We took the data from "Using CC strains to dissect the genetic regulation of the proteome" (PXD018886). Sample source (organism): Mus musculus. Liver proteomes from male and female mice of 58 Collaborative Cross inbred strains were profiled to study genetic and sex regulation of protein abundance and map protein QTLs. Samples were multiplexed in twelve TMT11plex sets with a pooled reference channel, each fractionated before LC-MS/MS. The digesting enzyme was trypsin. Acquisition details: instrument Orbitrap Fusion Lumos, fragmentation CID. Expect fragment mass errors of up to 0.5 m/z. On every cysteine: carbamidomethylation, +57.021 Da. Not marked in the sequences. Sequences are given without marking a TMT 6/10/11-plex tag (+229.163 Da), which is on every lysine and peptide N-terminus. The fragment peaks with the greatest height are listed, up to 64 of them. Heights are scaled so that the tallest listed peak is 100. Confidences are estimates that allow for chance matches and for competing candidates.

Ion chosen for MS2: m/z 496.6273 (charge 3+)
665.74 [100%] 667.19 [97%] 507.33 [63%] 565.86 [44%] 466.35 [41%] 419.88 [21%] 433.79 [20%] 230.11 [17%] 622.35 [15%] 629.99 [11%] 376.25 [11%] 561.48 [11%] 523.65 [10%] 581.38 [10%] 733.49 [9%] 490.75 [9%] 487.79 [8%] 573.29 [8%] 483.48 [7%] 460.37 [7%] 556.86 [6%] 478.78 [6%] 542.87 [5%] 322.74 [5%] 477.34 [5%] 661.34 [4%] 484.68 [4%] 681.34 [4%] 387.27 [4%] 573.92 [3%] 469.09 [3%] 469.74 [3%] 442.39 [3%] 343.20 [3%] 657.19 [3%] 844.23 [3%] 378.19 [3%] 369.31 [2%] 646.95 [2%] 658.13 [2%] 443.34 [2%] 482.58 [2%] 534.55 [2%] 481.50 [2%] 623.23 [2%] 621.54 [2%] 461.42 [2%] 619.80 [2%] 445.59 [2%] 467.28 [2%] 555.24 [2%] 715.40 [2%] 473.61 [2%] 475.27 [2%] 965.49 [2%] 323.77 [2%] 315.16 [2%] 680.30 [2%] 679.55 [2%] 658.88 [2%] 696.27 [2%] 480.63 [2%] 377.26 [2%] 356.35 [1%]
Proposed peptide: LVLCEVFK, carrying a sodium ion in place of a proton (+21.982 Da) at an undetermined site
Match probability: 0.40
Fragment matches: 343.20 -> b1, 376.25 -> y1, 377.26 -> y1 iso1, 387.27 -> y4(2+), 433.79 -> b5(2+), 442.39 -> b2, 483.48 -> b6(2+), 490.75 -> precursor-H2O(3+), 523.65 -> y6(2+), 556.86 -> b7(2+), 573.29 -> y7(2+), 622.35 -> y3, 623.23 -> y3 iso1, 715.40 -> b4, 965.49 -> b6